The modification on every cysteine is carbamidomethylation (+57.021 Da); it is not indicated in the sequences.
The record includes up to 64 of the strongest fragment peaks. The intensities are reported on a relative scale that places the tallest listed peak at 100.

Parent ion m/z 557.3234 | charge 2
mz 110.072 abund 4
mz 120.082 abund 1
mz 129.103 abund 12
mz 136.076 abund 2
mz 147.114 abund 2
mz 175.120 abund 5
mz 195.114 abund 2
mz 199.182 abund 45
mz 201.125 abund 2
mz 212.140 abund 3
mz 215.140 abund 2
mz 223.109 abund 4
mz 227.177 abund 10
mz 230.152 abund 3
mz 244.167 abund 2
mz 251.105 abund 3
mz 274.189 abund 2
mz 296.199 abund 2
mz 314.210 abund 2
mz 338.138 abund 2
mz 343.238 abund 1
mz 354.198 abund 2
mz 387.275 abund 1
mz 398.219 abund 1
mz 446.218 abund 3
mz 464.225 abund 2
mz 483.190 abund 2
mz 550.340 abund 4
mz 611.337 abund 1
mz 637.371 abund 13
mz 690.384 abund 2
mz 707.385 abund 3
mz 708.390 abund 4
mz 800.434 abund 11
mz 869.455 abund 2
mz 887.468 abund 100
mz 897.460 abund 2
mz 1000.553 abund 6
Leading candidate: LLSYSYIVR
Reliability: 99%
Formula: C53H84N12O14
Precursor mass error: +8.3 ppm
Matched intensity: 80%
Cleavages seen: 8 of 8
Source protein: Olfactory receptor 2W3 (OR2W3, Q7Z3T1)
Measured neutral mass: 1112.632 Da
Residues whose order the peaks leave open: none
Peak assignments:
136.076,imm(Y)
175.120,y1
199.182,a2
201.125,int LS
223.109,int SY-CO
227.177,b2
251.105,int SY
274.189,y2
296.199,b3-H2O
314.210,b3
338.138,int SYS
387.275,y3
550.340,y4
637.371,y5
800.434,y6
869.455,y7-H2O
887.468,y7
1000.553,y8

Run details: The sample was obtained from Homo sapiens. The fragments were produced by HCD.